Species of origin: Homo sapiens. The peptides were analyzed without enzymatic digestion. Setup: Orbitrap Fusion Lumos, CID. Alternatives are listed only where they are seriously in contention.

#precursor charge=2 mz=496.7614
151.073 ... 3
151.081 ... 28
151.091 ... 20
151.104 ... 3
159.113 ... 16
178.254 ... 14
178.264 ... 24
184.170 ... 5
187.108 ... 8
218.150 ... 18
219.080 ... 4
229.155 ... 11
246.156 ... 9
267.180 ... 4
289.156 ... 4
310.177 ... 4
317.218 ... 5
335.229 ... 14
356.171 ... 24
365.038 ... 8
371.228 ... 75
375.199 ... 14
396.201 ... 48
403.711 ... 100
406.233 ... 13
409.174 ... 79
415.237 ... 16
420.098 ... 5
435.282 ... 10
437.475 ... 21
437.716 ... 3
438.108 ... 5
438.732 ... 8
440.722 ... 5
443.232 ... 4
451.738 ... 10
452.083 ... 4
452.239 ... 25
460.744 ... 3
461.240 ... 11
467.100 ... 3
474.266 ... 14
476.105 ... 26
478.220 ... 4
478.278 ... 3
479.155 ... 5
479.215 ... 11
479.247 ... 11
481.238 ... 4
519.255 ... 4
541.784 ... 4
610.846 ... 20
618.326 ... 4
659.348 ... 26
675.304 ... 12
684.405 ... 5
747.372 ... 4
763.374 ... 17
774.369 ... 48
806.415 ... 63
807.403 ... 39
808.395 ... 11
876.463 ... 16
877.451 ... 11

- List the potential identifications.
  SVFGQVERA, probability 99%

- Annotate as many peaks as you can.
  246.156: y2
375.199: y3
474.266: y4
659.348: y6
806.415: y7
403.711: y7(2+)
187.108: b2
519.255: b5
618.326: b6
747.372: b7
452.239: b8(2+)
443.232: b8-H2O(2+)
159.113: a2

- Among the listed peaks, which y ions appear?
  y2, y3, y4, y6 and y7.

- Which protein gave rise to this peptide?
  Non-POU domain-containing octamer-binding protein (NONO, Q15233), residues 169 to 177.

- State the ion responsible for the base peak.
  What appears at m/z 403.711 is y7(2+), namely the last 7 residues (FGQVERA), charge 2+.